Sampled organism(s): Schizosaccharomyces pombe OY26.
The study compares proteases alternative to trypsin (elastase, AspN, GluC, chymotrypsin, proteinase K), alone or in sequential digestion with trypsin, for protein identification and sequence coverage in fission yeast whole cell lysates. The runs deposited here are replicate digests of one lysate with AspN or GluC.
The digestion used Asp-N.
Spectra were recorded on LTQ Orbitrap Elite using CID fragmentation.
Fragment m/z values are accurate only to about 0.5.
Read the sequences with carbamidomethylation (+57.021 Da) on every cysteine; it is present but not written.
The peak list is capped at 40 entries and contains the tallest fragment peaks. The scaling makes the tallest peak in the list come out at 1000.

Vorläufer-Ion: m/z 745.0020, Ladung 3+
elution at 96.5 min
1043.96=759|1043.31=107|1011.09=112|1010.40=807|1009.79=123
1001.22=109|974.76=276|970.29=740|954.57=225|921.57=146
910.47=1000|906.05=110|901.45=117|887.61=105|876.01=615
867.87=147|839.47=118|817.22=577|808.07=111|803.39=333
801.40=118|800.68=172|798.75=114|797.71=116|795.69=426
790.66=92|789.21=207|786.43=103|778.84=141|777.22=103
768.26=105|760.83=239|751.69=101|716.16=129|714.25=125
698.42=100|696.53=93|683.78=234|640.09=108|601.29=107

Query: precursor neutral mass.
2231.984 Da; that is (m/z − 1.00728) times 3.

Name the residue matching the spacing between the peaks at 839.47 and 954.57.
With a residue mass of 115.03, aspartate (D) matches the gap of 115.10.

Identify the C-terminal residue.
Glutamate, E.

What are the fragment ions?
601.29 b5, 777.22 b14++, 817.22 y14++, 839.47 y7, 954.57 y8, 970.29 b17++, 974.76 y16++, 1010.40 y17++, 1043.96 b18++

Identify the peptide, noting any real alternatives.
1. DVAEWLEIHGEDASKEEFE, firm